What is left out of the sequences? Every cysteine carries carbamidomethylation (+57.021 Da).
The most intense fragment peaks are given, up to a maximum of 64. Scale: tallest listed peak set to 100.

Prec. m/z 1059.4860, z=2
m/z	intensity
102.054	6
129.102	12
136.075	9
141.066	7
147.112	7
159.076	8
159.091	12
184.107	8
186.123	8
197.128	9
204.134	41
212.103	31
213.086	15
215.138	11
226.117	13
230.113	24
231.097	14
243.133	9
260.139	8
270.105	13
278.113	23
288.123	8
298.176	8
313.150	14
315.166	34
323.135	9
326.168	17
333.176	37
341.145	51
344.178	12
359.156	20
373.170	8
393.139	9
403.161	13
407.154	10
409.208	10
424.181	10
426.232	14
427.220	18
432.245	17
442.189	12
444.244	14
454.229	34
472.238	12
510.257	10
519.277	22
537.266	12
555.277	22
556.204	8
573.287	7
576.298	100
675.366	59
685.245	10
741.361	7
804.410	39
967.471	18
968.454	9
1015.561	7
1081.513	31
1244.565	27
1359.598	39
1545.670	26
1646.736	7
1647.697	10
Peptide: AGTELTWDYNYEVGSVEGK (confidence 99%)
Modifications: none
Formula: C94H136N22O34
Theoretical neutral mass: 2116.9589 Da
Mass error: -0.7 ppm
Matched intensity: 82%
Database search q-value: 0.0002
Observed mass: 2116.957 Da
Assigned peaks: 102.054 [imm E]; 129.102 [y1-H2O]; 136.075 [imm Y]; 141.066 [int. GT-H2O]; 147.112 [y1]; 159.076 [int. GT]; 159.091 [imm W]; 186.123 [y2-H2O]; 197.128 [int. LT-H2O]; 204.134 [y2]; 212.103 [b3-H2O]; 213.086 [int. TE-H2O]; 215.138 [int. LT]; 230.113 [b3]; 231.097 [int. TE]; 243.133 [int. EL]; 278.113 [int. YN]; 315.166 [y3-H2O]; 326.168 [int. TEL-H2O]; 333.176 [y3]; 341.145 [b4-H2O]; 344.178 [int. TEL]; 359.156 [b4]; 373.170 [int. EVGS]; 393.139 [int. DYN]; 403.161 [int. TWD]; 407.154 [int. NYE]; 432.245 [y4]; 444.244 [a5]; 454.229 [b5-H2O]; 472.238 [b5]; 519.277 [y5]; 555.277 [b6-H2O]; 556.204 [int. DYNY]; 573.287 [b6]; 576.298 [y6]; 675.366 [y7]; 741.361 [b7-H2O]; 804.410 [y8]; 967.471 [y9]; 1081.513 [y10]; 1244.565 [y11]; 1359.598 [y12]; 1545.670 [y13]; 1646.736 [y14]

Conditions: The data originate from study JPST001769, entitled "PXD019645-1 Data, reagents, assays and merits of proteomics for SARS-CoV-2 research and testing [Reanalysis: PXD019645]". enzyme=trypsin. Acquired on Orbitrap Fusion Lumos.